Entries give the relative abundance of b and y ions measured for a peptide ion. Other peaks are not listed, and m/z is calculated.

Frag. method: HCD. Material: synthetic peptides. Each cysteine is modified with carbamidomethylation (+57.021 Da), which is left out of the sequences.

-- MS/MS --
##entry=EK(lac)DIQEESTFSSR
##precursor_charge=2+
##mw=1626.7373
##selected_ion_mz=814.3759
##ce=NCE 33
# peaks
175.1190 : 37 [y1]
330.1660 : 40 [b2]
349.1830 : 18 [y3]
445.1929 : 32 [b3]
496.2514 : 13 [y4]
597.2991 : 15 [y5]
684.3311 : 43 [y6]
813.3737 : 44 [y7]
942.4163 : 100 [y8]
1070.4749 : 92 [y9]
1183.5590 : 52 [y10]
1298.5859 : 79 [y11]

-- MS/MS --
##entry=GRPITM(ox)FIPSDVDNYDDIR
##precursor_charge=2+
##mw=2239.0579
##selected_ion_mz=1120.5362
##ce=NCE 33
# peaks
175.1190 : 21 [y1]
214.1299 : 10 [b2]
288.2030 : 100 [y2]
403.2299 : 18 [y3]
795.3632 : 26 [y6]
932.5023 : 3 [b8]
1009.4585 : 19 [y8]
1231.6140 : 5 [b11]
1308.5702 : 18 [y11]
1421.6543 : 4 [y12]
1445.7094 : 5 [b13]
1952.8695 : 4 [b17]

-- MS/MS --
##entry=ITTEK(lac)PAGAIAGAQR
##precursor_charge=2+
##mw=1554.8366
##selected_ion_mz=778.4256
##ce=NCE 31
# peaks
175.1190 : 5 [y1]
215.1390 : 6 [b2]
303.1775 : 1 [y2]
316.1867 : 1 [b3]
374.2146 : 1 [y3]
407.2213 : 1 [b7^2+]
445.2293 : 3 [b4]
456.2565 : 5 [y10^2+]
471.2505 : 1 [b9^2+]
502.2732 : 5 [y5]
556.3146 : 8 [y11^2+]
615.3573 : 5 [y6]
620.8359 : 1 [y12^2+]
627.3405 : 3 [b13^2+]
645.3454 : 3 [b5]
686.3944 : 2 [y7]
691.3698 : 1 [b14^2+]
743.4158 : 7 [y8]
813.4352 : 1 [b7]
814.4530 : 5 [y9]
870.4567 : 1 [b8]
911.5057 : 100 [y10]
941.4938 : 1 [b9]
1111.6218 : 8 [y11]
1125.6150 : 1 [b11]
1240.6644 : 4 [y12]
1253.6736 : 1 [b13]
1341.7122 : 3 [y13]
1442.7598 : 1 [y14]

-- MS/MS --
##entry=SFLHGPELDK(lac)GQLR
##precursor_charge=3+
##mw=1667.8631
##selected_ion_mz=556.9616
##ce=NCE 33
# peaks
175.1190 : 21 [y1]
235.1077 : 7 [b2]
237.1452 : 1 [y4^2+]
243.1290 : 1 [b4^2+]
271.6397 : 1 [b5^2+]
288.2030 : 13 [y2]
320.1661 : 1 [b6^2+]
337.2032 : 10 [y5^2+]
348.1918 : 1 [b3]
384.6874 : 3 [b7^2+]
394.7167 : 2 [y6^2+]
416.2616 : 11 [y3]
441.2294 : 1 [b8^2+]
451.2587 : 1 [y7^2+]
473.2831 : 100 [y4]
485.2507 : 14 [b4]
498.7429 : 1 [b9^2+]
542.2722 : 14 [b5]
564.3064 : 1 [y9^2+]
592.8171 : 1 [y10^2+]
598.8010 : 1 [b10^2+]
627.3117 : 1 [b11^2+]
639.3250 : 1 [b6]
661.3466 : 5 [y11^2+]
673.3992 : 45 [y5]
717.8886 : 3 [y12^2+]
768.3675 : 36 [b7]
788.4261 : 45 [y6]
791.4229 : 1 [y13^2+]
881.4516 : 8 [b8]
901.5101 : 7 [y7]
996.4785 : 16 [b9]
1030.5527 : 2 [y8]
1127.6055 : 3 [y9]
1184.6270 : 9 [y10]
1196.5946 : 1 [b10]
1253.6161 : 1 [b11]
1381.6747 : 1 [b12]

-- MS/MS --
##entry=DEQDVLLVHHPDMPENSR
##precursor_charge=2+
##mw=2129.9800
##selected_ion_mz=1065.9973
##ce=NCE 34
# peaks
175.1190 : 25 [y1]
376.1939 : 11 [y3]
488.1623 : 37 [b4]
587.2308 : 24 [b5]
602.2892 : 11 [y5]
700.3148 : 19 [b6]
733.3298 : 69 [y6]
813.3989 : 13 [b7]
822.4197 : 8 [y14^2+]
848.3567 : 15 [y7]
945.4095 : 100 [y8]
1049.5262 : 49 [b9]
1082.4684 : 49 [y9]
1186.5851 : 13 [b10]
1219.5272 : 46 [y10]
1318.5957 : 19 [y11]
1544.7638 : 11 [y13]

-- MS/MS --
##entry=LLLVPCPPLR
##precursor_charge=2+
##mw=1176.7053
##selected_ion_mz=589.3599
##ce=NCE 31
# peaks
175.1190 : 12 [y1]
227.1754 : 81 [b2]
288.2030 : 11 [y2]
340.2595 : 38 [b3]
370.1996 : 17 [y6^2+]
385.2558 : 1 [y3]
419.7338 : 4 [y7^2+]
439.3279 : 1 [b4]
476.2758 : 2 [y8^2+]
482.3085 : 9 [y4]
642.3392 : 3 [y5]
739.3920 : 100 [y6]
838.4604 : 13 [y7]
951.5444 : 16 [y8]

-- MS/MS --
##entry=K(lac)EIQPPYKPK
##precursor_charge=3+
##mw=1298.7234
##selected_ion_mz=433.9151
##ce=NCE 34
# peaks
147.1128 : 38 [y1]
244.1656 : 100 [y2]
316.6920 : 13 [y5^2+]
330.1660 : 94 [b2]
365.2183 : 23 [y6^2+]
372.2605 : 24 [y3]
443.2500 : 84 [b3]
535.3239 : 12 [y4]
550.3110 : 10 [y9^2+]
571.3086 : 21 [b4]
632.3766 : 58 [y5]
729.4294 : 66 [y6]